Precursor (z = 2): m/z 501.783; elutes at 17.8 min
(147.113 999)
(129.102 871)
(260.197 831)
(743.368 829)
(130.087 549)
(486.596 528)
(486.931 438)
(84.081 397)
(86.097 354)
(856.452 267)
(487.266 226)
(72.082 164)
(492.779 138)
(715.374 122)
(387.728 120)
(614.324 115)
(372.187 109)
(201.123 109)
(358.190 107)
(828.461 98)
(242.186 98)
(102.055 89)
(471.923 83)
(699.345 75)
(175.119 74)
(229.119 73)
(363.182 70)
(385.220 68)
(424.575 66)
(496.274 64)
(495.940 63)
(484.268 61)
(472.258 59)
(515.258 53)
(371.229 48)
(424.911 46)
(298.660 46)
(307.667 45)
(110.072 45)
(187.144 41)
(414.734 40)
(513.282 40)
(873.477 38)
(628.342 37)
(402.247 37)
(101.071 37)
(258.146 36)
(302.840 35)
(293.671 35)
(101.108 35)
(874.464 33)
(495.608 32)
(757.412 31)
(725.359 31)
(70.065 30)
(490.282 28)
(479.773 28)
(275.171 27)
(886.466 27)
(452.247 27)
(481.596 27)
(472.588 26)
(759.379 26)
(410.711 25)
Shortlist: {"VERQTELK": "99%"}
Calculated monoisotopic mass: 1001.5506 Da | Share of listed intensity explained: 74% | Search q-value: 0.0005 | Observed mass: 1001.551 Da
Peak identities:
- y1, 147.113
- y2, 260.197
- y4, 490.282
- y6^2+, 387.728
- y7^2+, 452.247
- b2, 229.119
- b3, 385.220
- b4, 513.282
- b5, 614.324
- b5^2+, 307.667
- b6, 743.368
- b6^2+, 372.187
- b7, 856.452
- y1-18, 129.102
- y1-17, 130.087
- y2-18, 242.186
- y3-18, 371.229
- y6-17, 757.412
- y7-17, 886.466
- b5-18^2+, 298.660
- b6-18, 725.359
- b6-18^2+, 363.182
- a2, 201.123
- a6, 715.374
- a7, 828.461
- precursor-18^2+, 492.779
- internal ERQT, 515.258
- Imm-V, 72.082
- Imm-K-17, 84.081
- Imm-L/I, 86.097
- Imm-Q, 101.071
- Imm-K, 101.108
- Imm-E, 102.055

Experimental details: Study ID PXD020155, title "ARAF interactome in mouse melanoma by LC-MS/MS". The material is from Mus musculus. Experimental condition: strain: NRAS-mutated mouse melanoma cells; material: cultured melanoma cells; medium: HAM F-12 with 10% fetal bovine serum; extract: anti-ARAF immunoprecipitation, on-bead tryptic digest. Protease for the digest: trypsin. The fragmentation method was HCD, and the measurements were made on Q Exactive HF-X.